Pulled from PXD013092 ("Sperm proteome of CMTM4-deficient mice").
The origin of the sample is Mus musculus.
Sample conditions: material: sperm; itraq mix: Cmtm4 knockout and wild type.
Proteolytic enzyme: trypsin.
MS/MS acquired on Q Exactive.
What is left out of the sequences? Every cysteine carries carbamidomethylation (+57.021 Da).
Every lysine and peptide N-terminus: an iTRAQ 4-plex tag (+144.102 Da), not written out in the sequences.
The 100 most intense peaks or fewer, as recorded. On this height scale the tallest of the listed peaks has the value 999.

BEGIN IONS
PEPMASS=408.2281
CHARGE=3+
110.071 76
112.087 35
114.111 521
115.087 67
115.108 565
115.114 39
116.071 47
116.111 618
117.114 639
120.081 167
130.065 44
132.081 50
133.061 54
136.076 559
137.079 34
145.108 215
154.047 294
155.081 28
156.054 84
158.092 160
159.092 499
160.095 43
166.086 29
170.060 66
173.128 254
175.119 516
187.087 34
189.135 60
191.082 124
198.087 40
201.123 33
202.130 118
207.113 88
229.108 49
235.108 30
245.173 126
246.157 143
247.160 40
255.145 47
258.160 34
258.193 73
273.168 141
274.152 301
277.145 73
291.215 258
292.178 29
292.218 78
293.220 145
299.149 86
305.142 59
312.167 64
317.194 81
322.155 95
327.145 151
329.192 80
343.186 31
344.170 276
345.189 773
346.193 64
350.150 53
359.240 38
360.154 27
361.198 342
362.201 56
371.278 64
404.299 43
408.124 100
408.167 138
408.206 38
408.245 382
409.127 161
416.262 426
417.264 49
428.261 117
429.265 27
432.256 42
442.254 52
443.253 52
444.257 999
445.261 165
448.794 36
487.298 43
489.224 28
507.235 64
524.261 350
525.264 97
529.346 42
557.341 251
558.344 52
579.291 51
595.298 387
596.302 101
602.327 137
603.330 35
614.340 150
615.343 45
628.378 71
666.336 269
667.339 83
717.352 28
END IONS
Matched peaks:
m/z 175.119: y1
m/z 361.198: y2
m/z 524.261: y3
m/z 595.298: y4
m/z 666.336: y5
m/z 274.152: b1
m/z 345.189: b2
m/z 444.257: b3
m/z 557.341: b4
m/z 628.378: b5
m/z 158.092: y1-17
m/z 343.186: y2-18
m/z 344.170: y2-17
m/z 507.235: y3-17
m/z 246.157: a1
m/z 317.194: a2
m/z 416.262: a3
m/z 529.346: a4
m/z 207.113: int. AY-28
m/z 235.108: int. AY
m/z 322.155: int. YW-28
m/z 350.150: int. YW
m/z 112.087: imm. R-17
m/z 136.076: imm. Y
m/z 159.092: imm. W
m/z 145.108: tag ion
m/z 114.111: reporter ion
m/z 115.108: reporter ion
m/z 115.114: reporter ion
m/z 116.111: reporter ion
m/z 117.114: reporter ion
m/z 137.079: imm. Y isotope
m/z 160.095: imm. W isotope
m/z 247.160: a1 isotope
m/z 346.193: b2 isotope
m/z 362.201: y2 isotope
m/z 417.264: a3 isotope
m/z 445.261: b3 isotope
m/z 525.264: y3 isotope
m/z 558.344: b4 isotope
m/z 596.302: y4 isotope
m/z 667.339: y5 isotope
Top candidate: EAVLAAYWR - almost certain, 99%
Chemical formula: C55[13C]3H87N14[15N]O14
Calculated monoisotopic mass: 1221.6628 Da
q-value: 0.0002
Order taken from the database: none